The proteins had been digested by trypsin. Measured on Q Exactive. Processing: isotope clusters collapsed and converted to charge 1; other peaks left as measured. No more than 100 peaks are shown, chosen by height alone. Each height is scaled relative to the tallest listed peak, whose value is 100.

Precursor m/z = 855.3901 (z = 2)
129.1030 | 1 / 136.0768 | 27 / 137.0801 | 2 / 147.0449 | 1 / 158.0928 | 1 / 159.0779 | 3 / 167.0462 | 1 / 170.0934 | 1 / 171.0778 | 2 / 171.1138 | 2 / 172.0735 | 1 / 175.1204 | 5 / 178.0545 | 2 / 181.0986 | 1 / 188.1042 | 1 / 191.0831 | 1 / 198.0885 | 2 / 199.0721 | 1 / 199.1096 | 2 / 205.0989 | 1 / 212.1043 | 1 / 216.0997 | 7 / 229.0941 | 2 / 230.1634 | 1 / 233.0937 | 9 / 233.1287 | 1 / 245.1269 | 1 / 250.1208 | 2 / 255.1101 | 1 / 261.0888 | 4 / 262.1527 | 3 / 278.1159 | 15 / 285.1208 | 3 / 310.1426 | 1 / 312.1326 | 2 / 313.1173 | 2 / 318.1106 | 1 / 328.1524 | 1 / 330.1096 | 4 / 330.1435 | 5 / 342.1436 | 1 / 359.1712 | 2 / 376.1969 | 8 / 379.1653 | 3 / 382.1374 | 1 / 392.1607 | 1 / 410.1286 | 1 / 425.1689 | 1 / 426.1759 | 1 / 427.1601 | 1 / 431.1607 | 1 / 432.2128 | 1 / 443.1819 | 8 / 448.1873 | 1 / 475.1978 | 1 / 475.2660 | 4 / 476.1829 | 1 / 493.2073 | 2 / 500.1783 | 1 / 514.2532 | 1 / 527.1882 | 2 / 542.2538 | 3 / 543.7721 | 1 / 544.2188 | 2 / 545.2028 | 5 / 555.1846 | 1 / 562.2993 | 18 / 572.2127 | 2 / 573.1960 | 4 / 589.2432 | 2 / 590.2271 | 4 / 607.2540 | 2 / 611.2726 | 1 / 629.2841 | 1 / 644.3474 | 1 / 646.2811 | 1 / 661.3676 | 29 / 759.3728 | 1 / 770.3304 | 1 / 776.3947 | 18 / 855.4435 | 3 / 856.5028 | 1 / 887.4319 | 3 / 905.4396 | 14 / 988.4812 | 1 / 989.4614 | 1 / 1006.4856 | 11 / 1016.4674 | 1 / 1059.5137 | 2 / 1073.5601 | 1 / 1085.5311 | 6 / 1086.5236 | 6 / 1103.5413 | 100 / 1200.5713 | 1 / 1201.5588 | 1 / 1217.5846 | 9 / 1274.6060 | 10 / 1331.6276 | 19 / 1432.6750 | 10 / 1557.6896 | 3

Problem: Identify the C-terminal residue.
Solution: Arginine, i.e. R.

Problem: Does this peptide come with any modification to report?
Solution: No.

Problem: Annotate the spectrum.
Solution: 175.1204 = y1, 262.1527 = y2, 376.1969 = y3, 475.2660 = y4, 562.2993 = y5, 661.3676 = y6, 776.3947 = y7, 905.4396 = y8, 1006.4856 = y9, 1103.5413 = y10, 1217.5846 = y11, 1274.6060 = y12, 1331.6276 = y13, 1432.6750 = y14, 278.1159 = b2, 379.1653 = b3, 493.2073 = b5, 607.2540 = b6, 158.0928 = y1-NH3, 245.1269 = y2-NH3, 359.1712 = y3-NH3, 644.3474 = y6-NH3, 759.3728 = y7-NH3, 887.4319 = y8-H2O, 988.4812 = y9-H2O, 989.4614 = y9-NH3, 1085.5311 = y10-H2O, 1086.5236 = y10-NH3, 261.0888 = b2-NH3, 475.1978 = b5-H2O, 476.1829 = b5-NH3, 589.2432 = b6-H2O, 590.2271 = b6-NH3, 250.1208 = a2, 159.0779 = internal TG, 171.1138 = internal PT-CO, 172.0735 = internal GN, 181.0986 = internal PT-H2O, 188.1042 = internal NT-CO, 198.0885 = internal NT-H2O, 199.1096 = internal PT, 212.1043 = internal NP, 216.0997 = internal NT, 229.0941 = internal GGN, 310.1426 = internal PTE-H2O, 328.1524 = internal PTE, 330.1435 = internal NTGG, 443.1819 = internal PTED, 542.2538 = internal PTEDV, 629.2841 = internal PTEDVS, 136.0768 = imm Y, 137.0801 = imm Y iso1

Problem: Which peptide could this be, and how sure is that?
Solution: YNTGGNPTEDVSVNSR
Certainty: 0.99

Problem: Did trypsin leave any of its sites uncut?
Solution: There are none.